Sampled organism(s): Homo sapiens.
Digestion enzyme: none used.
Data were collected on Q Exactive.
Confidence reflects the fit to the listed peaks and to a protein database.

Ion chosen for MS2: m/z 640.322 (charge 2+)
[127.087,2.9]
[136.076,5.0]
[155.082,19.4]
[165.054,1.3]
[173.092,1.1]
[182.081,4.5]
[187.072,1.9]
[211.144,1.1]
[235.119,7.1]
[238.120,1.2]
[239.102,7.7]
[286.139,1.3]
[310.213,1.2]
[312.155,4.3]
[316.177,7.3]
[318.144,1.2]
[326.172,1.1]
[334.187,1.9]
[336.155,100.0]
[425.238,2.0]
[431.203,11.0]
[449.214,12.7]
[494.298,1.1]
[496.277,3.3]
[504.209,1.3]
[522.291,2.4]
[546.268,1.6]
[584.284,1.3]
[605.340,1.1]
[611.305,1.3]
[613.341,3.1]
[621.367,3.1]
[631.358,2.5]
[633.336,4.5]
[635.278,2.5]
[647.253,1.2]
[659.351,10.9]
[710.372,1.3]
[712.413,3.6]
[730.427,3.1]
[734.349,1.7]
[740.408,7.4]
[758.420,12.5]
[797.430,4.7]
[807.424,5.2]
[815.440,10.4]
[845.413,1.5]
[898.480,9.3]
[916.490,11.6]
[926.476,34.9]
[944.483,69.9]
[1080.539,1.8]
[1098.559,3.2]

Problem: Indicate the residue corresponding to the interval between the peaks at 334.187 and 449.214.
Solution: The match is aspartate (D): gap 115.027, residue mass 115.027.

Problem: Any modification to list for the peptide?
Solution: The answer is no.

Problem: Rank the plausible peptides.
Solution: HPVDPIVGEPGY, 99%

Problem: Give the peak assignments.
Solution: 127.087 is int. PG-CO, 136.076 is imm(Y), 155.082 is int. PG, 182.081 is y(1), 187.072 is int. GE, 211.144 is int. PI, 235.119 is b(2), 239.102 is y(2), 286.139 is int. VGE, 310.213 is int. PIV, 312.155 is int. PVD, 316.177 is b(3)-H2O, 318.144 is y(3)-H2O, 326.172 is int. DPI, 334.187 is b(3), 336.155 is y(3), 425.238 is int. VDPI, 431.203 is b(4)-H2O, 449.214 is b(4), 496.277 is int. PIVGE, 504.209 is y(5)-H2O, 522.291 is int. PVDPI, 546.268 is b(5), 631.358 is a(6), 659.351 is b(6), 730.427 is a(7), 740.408 is b(7)-H2O, 758.420 is b(7), 797.430 is b(8)-H2O, 815.440 is b(8), 916.490 is a(9), 926.476 is b(9)-H2O, 944.483 is b(9), 1080.539 is b(11)-H2O, 1098.559 is b(11)